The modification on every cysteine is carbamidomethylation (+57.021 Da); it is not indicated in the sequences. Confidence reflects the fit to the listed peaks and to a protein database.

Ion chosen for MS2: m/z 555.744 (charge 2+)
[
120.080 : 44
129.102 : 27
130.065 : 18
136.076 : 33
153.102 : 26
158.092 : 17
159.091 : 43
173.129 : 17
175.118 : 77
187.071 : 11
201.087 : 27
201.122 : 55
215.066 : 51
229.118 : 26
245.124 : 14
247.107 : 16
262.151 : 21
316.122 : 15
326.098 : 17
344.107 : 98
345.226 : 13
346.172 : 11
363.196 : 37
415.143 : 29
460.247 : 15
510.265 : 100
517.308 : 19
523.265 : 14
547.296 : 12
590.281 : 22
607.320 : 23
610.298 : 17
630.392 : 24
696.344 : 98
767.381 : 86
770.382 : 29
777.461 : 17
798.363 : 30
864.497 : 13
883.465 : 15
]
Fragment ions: y4 (510.265), b3 (344.107), y5 (696.344), y6 (767.381), y1 (175.118), b2 (215.066), immonium F (120.080), immonium W (159.091), y3 (363.196), b4 (415.143), internal AE (201.087), y2 (262.151), b3-H2O (326.098), y1-NH3 (158.092), y2-NH3 (245.124), y3-NH3 (346.172), a2 (187.071)
Leading candidate: [Formyl]-DAEAWFTSR (90%)
PTMs: formylation on the N-terminus | Chemical formula: C49H67N13O17 | Calculated monoisotopic mass: 1109.4778 Da | Share of listed intensity explained: 61% | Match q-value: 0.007 | Source protein: Keratin, type I cytoskeletal 19 (KRT19, P08727) | Location: 266-274 | Species: Homo sapiens | Precursor neutral mass: 1109.473 Da | Residues whose order the peaks leave open: D1-A2

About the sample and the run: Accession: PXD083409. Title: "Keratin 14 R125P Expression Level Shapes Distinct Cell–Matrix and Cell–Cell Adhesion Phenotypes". The specimen is from Homo sapiens. The sample: material: integrin adhesion complexes from keratinocytes; time: 72 h culture; extract: DTBP-crosslinked integrin adhesion complex isolation, in-gel trypsin digestion. Cleavage enzyme: trypsin. MS/MS acquired on Q Exactive HF.